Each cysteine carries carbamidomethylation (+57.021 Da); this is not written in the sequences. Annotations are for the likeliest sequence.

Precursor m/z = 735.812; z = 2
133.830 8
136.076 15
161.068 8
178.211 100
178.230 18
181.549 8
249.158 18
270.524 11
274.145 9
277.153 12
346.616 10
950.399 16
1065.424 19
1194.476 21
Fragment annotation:
950.399: y7
1065.424: y8 +D
1194.476: y9 +E
277.153: b2 +IY
249.158: a2
136.076: immonium Y
Assignment: IYEDGDDDMK[GG]R
Probability correct: 90%
Calculated mass: 1469.6093 Da
Explained intensity: 37%
Bonds covered: 3 of 10
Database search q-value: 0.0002
Protein match: Calcyclin-binding protein (CACYBP, Q9HB71)
Organism: Homo sapiens
Stretches of unproven order: I1-Y2, G5-R11

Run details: The sample was taken from Homo sapiens. Experimental condition: strain: HEK293T; material: cells; genotype: mysterin RING finger mutant (H4014N) overexpression; extract: K-ε-GG ubiquitin remnant peptide enrichment. Cleaved with trypsin. MS/MS on Orbitrap Fusion Lumos, fragmentation by HCD.